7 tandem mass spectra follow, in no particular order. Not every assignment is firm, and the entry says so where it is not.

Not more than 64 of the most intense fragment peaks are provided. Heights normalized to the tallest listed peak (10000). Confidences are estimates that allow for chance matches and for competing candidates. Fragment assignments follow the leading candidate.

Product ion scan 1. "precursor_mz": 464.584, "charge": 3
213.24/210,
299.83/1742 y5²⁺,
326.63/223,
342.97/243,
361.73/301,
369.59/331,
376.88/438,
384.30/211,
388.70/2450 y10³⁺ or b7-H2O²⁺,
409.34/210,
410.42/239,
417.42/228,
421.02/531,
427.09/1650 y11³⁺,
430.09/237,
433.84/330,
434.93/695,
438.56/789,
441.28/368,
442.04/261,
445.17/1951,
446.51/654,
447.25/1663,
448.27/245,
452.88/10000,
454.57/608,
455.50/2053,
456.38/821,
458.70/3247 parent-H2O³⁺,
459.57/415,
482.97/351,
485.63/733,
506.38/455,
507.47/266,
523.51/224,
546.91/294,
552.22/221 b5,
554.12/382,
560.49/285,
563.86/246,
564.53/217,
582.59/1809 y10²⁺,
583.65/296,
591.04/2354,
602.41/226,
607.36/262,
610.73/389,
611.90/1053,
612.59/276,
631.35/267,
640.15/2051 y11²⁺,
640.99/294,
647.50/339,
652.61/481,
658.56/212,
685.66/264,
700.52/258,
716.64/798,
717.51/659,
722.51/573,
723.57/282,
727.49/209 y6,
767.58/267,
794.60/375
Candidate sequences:
#1 LDGHELEGRPLR	0.80
#2 another sequence or form	0.20

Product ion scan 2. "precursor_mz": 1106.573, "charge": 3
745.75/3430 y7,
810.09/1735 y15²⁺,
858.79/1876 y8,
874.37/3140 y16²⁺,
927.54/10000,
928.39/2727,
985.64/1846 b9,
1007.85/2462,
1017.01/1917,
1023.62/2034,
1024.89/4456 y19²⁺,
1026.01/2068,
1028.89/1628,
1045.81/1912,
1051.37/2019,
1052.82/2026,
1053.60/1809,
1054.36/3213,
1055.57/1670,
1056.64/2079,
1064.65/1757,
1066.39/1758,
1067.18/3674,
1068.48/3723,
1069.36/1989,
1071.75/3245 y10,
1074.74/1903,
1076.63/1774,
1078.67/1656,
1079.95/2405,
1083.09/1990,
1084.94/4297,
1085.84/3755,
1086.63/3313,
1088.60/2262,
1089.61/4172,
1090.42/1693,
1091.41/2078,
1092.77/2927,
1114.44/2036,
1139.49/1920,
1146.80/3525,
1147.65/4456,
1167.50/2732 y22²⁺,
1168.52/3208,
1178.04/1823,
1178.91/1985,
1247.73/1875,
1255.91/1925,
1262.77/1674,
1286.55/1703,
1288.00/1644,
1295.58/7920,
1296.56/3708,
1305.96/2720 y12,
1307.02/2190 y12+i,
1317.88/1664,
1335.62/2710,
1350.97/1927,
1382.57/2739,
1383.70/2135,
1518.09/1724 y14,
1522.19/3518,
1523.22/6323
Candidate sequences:
#1 ESNPLESEVVSVTSIQTPDSFNVIPSTVTLK	0.60
#2 another sequence or form	0.40

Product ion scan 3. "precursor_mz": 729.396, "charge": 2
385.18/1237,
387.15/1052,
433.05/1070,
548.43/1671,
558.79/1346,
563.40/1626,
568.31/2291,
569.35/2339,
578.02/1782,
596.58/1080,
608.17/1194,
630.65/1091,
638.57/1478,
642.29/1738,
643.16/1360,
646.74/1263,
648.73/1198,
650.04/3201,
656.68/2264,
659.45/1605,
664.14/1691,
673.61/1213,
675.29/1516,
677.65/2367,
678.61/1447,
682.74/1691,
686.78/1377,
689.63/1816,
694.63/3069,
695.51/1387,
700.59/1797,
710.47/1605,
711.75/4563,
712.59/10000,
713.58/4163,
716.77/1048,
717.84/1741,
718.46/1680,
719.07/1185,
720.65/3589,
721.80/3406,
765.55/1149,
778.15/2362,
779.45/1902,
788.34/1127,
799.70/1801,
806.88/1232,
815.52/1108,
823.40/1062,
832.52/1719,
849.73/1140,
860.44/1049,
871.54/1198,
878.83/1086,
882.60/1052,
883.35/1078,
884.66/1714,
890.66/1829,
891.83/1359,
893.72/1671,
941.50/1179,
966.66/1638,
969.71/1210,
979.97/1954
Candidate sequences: unassigned

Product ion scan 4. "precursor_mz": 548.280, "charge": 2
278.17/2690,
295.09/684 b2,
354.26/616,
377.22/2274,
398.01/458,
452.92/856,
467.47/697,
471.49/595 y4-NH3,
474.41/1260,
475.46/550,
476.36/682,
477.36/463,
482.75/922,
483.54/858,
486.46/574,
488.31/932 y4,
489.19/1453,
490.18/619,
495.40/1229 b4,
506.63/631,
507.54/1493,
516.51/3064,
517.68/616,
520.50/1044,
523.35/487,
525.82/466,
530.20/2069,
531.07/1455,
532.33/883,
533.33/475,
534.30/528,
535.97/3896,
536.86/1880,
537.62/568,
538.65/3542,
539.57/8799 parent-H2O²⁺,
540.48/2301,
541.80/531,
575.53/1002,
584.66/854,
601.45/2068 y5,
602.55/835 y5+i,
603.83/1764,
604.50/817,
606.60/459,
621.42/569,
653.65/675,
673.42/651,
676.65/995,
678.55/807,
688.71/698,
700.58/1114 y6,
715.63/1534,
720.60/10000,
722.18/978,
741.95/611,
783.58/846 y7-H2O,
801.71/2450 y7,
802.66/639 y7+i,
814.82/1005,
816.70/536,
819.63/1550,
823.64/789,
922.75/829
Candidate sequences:
#1 M(+15.99)M(+15.99)TVIELAR	0.55
#2 another sequence or form	0.45

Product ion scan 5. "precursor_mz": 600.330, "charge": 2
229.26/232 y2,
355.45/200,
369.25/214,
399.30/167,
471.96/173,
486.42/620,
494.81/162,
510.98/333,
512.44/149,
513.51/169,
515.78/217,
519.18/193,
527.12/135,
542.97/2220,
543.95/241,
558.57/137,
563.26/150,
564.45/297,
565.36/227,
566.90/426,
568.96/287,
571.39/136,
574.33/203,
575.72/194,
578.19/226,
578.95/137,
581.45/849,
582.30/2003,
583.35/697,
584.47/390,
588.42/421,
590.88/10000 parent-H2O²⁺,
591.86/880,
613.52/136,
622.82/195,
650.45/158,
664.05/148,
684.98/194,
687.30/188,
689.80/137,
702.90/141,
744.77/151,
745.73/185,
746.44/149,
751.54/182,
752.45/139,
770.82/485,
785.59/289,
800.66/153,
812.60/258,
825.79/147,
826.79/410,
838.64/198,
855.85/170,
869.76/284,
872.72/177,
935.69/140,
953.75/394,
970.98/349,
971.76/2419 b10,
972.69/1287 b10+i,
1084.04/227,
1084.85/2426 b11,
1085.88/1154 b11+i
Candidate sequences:
#1 VSSADDILAVLP	0.80
#2 another sequence or form	0.20

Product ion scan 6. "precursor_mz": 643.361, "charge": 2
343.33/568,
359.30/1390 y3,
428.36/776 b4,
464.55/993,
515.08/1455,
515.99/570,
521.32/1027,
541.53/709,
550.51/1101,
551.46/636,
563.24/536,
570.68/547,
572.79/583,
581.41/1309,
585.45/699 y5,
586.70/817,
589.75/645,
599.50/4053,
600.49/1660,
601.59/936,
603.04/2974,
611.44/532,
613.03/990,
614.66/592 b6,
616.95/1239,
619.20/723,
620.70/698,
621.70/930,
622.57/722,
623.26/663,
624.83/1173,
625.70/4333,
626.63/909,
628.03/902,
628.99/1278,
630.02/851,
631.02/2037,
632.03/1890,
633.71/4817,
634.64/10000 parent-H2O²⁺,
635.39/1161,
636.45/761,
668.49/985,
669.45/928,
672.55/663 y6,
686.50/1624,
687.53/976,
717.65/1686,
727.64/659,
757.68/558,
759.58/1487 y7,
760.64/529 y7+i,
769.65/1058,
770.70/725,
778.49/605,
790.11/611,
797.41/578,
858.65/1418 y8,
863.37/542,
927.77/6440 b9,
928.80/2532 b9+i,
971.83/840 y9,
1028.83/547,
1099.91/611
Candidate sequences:
#1 SQVIVSSPELAR	0.30
#2 another sequence or form	0.70

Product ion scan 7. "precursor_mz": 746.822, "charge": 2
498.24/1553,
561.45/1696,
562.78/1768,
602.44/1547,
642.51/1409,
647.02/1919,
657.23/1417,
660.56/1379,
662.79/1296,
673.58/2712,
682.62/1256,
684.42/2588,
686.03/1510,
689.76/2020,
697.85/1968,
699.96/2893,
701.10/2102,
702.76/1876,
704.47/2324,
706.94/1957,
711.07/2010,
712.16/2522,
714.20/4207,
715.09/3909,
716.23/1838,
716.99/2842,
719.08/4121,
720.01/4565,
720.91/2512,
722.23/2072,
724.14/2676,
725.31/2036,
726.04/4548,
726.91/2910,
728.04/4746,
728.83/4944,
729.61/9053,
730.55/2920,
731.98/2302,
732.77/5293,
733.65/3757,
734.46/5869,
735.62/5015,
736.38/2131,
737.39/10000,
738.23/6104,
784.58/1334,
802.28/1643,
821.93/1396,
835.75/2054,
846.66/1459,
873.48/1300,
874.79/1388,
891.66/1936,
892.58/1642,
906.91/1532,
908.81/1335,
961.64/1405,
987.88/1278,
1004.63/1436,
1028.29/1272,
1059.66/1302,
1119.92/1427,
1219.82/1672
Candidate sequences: no peptide assigned

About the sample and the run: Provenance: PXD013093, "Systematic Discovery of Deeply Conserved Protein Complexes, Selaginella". The sample material stems from Selaginella moellendorffii. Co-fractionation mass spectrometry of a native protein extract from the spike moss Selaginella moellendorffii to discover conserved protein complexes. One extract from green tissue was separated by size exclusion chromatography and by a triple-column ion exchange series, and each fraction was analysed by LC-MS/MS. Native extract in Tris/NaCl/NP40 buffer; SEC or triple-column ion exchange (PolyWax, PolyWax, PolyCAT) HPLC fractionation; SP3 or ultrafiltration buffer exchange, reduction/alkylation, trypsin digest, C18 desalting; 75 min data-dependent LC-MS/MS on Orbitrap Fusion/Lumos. Proteins were proteolysed with trypsin. MS/MS acquired on Orbitrap Fusion Lumos. Fragments were measured at unit resolution, so match them within 0.5 m/z.